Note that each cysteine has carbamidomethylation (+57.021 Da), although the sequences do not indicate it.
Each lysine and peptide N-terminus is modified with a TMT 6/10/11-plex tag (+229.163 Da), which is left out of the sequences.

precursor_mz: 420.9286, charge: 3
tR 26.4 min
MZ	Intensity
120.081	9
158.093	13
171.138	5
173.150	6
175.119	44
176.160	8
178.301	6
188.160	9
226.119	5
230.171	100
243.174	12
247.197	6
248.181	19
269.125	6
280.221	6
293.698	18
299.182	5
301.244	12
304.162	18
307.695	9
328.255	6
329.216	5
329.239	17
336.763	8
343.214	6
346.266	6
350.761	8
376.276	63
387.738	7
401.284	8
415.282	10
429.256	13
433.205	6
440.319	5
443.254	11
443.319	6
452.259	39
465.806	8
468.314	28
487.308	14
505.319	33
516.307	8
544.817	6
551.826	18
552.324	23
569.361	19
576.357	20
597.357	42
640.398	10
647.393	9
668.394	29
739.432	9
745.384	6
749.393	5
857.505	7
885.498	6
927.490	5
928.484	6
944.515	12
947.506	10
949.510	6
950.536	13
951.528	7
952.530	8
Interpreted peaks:
- y1 +K, 376.276
- y2 +E, 505.319
- y3 +A, 576.357
- y4 +A, 647.393
- b1 +V, 329.239
- b2 2+ +R, 243.174
- b3 2+ +E, 307.695
- b4 2+ +A, 343.214
- b6 +AE, 885.498
- b6 2+, 443.254
- y2-H2O, 487.308
- b2-NH3, 468.314
- b3-NH3, 597.357
- b3-NH3 2+, 299.182
- b4-NH3, 668.394
- b5-NH3, 739.432
- a1, 301.244
- a6, 857.505
- cleaved tag, 230.171
Suggested sequence: VREAAEK (0.99)
PTMs: only the fixed ones; Calculated mass: 1259.7603 Da; Error: +2.9 ppm; Intensity explained: 48%; From protein: Stress-70 protein, mitochondrial (Hspa9, P38647); Order not shown by the fragments: none

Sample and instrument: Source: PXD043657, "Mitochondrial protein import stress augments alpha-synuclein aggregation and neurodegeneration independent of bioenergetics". In terms of species, the sample is from Mus musculus. Triton X-100 insoluble spinal cord fraction, EasyPep trypsin/Lys-C digestion, TMT labelling, pooled, high-pH reversed-phase fractionation into 8 fractions, 135 min nanoLC gradient, Orbitrap Fusion Lumos, MS2 at 50k resolution. Sample details: material: spinal cord, Triton X-100 insoluble fraction; extract: 0.5% Triton X-100 insoluble fraction. The peptides result from digestion with trypsin. MS/MS acquired on Orbitrap Fusion Lumos.